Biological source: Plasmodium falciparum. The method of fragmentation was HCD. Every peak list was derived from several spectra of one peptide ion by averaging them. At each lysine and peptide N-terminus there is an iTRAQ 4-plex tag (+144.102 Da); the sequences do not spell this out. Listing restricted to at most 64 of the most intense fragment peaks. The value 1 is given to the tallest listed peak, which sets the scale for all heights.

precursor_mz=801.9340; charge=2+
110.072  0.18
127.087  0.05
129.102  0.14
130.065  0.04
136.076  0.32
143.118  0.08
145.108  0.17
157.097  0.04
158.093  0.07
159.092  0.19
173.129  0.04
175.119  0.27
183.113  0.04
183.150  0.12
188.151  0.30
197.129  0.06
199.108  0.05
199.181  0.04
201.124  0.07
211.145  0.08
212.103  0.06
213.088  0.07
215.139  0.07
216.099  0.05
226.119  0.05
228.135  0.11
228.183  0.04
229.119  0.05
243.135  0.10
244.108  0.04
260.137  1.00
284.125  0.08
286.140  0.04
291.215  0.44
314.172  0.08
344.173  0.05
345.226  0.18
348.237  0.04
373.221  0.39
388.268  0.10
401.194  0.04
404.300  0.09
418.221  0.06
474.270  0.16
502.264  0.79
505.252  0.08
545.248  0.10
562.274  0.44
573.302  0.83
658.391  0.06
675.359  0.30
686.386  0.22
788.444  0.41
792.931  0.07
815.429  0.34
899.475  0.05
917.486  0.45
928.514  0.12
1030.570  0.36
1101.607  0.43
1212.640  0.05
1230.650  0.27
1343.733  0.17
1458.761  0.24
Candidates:
1) DIEALELIGSGWR | very high
Monoisotopic mass: 1601.8535 Da
Bond coverage: 11 of 12
Order taken from the database: G11-W12
Interpreted peaks: 175.119: y(1); 418.221: y(3); 505.252: y(4); 562.274: y(5); 675.359: y(6); 788.444: y(7); 917.486: y(8); 1030.570: y(9); 1101.607: y(10); 1230.650: y(11); 1343.733: y(12); 260.137: b(1); 373.221: b(2); 502.264: b(3); 573.302: b(4); 686.386: b(5); 815.429: b(6); 928.514: b(7); 158.093: y(1)-17; 344.173: y(2)-17; 401.194: y(3)-17; 545.248: y(5)-17; 899.475: y(8)-18; 1212.640: y(11)-18; 345.226: a(2); 474.270: a(3); 658.391: a(5); 792.931: prec-18^2; 215.139: internal IE-28; 243.135: internal IE; 244.108: internal GW; 314.172: internal IEA; 159.092: W immonium; 145.108: whole tag